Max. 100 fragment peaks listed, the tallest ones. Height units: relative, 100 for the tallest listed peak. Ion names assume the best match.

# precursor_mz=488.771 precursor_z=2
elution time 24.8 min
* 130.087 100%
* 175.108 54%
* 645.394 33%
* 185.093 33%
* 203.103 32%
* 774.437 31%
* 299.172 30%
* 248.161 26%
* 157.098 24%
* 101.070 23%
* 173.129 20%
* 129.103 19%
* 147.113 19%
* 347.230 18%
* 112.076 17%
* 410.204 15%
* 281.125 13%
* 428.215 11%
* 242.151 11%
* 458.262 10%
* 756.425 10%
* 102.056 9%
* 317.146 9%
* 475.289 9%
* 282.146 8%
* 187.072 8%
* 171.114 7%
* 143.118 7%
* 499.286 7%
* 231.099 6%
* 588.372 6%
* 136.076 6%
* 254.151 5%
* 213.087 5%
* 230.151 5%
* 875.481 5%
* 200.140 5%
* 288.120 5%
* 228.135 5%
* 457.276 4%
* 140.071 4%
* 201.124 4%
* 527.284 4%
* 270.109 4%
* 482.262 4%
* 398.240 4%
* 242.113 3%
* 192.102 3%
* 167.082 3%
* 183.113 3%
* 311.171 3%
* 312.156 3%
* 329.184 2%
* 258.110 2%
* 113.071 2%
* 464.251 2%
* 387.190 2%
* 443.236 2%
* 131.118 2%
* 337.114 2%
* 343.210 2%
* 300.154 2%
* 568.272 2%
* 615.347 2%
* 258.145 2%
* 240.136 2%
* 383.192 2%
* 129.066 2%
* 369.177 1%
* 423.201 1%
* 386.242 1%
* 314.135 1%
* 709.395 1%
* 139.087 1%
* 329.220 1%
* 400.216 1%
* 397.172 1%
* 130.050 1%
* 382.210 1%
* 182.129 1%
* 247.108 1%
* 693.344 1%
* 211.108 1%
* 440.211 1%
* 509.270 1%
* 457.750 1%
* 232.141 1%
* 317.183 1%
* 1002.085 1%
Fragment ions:
ion	m/z
y1-NH3	130.087
a2	175.108
y6	645.394
b2-H2O	185.093
b2	203.103
y7	774.437
internal GLQ	299.172
y2	248.161
imm. Q	101.070
internal VT-CO	173.129
y1-H2O	129.103
y1	147.113
y3	347.230
internal EGLQ	428.215
internal LQ	242.151
y4-NH3	458.262
y7-H2O	756.425
imm. E	102.056
y4	475.289
internal EGL-H2O	282.146
internal EG	187.072
internal GL	171.114
internal GL-CO	143.118
internal TE	231.099
y5	588.372
internal TE-H2O	213.087
y2-H2O	230.151
y8	875.481
internal QV-CO	200.140
internal TEG	288.120
internal QV	228.135
y4-H2O	457.276
internal VT	201.124
internal TEG-H2O	270.109
internal GLQV	398.240
internal VT-H2O	183.113
internal QVT-H2O	311.171
internal QVT	329.184
internal EGL	300.154
b3-H2O	314.135
y3-H2O	329.220
Peptide: TTEGLQVTK, secure
Explained intensity: 78%; Measured neutral mass: 975.527 Da; Order taken from the database: none

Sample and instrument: The enzyme used for digestion was trypsin. The data come from Q Exactive.